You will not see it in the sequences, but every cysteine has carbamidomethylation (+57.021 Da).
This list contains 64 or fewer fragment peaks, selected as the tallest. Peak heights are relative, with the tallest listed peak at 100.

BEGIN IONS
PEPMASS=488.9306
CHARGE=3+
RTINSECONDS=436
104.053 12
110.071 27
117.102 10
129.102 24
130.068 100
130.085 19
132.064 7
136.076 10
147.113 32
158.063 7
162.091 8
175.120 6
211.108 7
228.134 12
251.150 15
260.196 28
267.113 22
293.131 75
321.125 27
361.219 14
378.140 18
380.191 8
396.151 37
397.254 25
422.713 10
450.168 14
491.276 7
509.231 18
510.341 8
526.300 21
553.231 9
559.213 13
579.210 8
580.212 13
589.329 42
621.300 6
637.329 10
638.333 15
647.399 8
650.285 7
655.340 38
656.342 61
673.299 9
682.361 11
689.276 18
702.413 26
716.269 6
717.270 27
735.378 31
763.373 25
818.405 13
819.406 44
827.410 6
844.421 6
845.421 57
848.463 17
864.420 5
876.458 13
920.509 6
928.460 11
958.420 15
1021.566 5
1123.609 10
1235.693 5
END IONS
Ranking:
  DGHKDPLLVEVSR, fairly high
Modifications: none
Theoretical neutral mass: 1463.7732 Da
Precursor mass error: -2.2 ppm
Backbone bonds with an ion: 6 of 12
Order not shown by the fragments: D1-D5, V9-E10, V11-S12
Interpreted peaks: y1 +R (175.12); y3 +VS (361.22); y5 +VE (589.33); y6 +L (702.41); b5 (553.23); b6 +P (650.29); b7 +L (763.37); b8 +L (876.46); b12-NH3(2+) (637.33); a7 (735.38); a8 (848.46); immonium H (110.07)

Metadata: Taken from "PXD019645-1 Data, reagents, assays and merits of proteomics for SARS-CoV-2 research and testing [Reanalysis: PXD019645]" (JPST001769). Proteins were subjected to digestion with trypsin. These spectra were measured on Orbitrap Fusion Lumos.